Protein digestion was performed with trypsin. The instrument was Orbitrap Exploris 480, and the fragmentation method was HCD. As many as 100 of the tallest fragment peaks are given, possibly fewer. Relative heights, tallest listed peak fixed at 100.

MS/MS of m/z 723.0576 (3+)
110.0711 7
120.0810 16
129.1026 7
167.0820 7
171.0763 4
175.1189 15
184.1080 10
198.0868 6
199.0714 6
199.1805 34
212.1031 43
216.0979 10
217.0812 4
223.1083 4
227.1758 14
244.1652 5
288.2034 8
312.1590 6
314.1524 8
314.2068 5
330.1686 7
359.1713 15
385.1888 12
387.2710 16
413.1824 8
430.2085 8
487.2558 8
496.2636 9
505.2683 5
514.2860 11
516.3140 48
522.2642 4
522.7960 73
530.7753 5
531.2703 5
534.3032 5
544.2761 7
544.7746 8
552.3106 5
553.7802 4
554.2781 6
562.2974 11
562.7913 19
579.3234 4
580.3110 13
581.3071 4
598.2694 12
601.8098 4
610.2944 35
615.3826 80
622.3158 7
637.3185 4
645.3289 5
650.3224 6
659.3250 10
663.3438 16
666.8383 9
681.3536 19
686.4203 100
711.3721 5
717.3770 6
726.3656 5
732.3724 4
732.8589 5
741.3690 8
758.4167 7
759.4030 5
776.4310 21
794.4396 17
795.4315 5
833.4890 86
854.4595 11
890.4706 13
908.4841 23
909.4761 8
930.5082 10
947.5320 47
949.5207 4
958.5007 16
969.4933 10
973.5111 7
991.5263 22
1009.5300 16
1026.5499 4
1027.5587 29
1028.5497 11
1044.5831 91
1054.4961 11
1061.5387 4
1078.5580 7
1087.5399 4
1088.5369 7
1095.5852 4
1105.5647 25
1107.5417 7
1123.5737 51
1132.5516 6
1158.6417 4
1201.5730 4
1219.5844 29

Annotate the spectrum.
175.1189 is y1 +R, 288.2034 is y2 +L, 387.2710 is y3 +V, 516.3140 is y4 +E, 615.3826 is y5 +V, 686.4203 is y6 +A, 833.4890 is y7 +F, 947.5320 is y8 +N, 1044.5831 is y9 +P, 522.7960 is y9++, 217.0812 is b2 +ES, 330.1686 is b3 +I, 580.3110 is b5 +LH, 681.3536 is b6 +T, 794.4396 is b7 +L, 908.4841 is b8 +N, 1009.5300 is b9 +T, 505.2683 is b9++, 1123.5737 is b10 +N, 741.3690 is b13++ +PNF, 930.5082 is y8-NH3, 1027.5587 is y9-NH3, 514.2860 is y9-NH3++, 199.0714 is b2-H2O, 312.1590 is b3-H2O, 663.3438 is b6-H2O, 776.4310 is b7-H2O, 890.4706 is b8-H2O, 991.5263 is b9-H2O, 496.2636 is b9-H2O++, 1105.5647 is b10-H2O, 553.7802 is b10-NH3++, 601.8098 is b11-H2O++, 659.3250 is b12-NH3++, 732.3724 is b13-H2O++, 732.8589 is b13-NH3++, 552.3106 is a5, 1095.5852 is a10, 717.3770 is precursor-NH3+++, 184.1080 is int. NP-CO, 198.0868 is int. NT-H2O, 199.1805 is int. IL-CO, 212.1031 is int. NP, 216.0979 is int. NT, 227.1758 is int. IL, 314.2068 is int. SIL, 359.1713 is int. PNF, 430.2085 is int. PNFA, 110.0711 is imm. H, 120.0810 is imm. F

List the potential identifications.
ESILHTLNTNPNFAVEVLR
Certainty: 99%

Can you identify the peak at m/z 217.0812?
m/z 217.0812 is due to b2, that is, the first 2 residues (ES), charge 1+.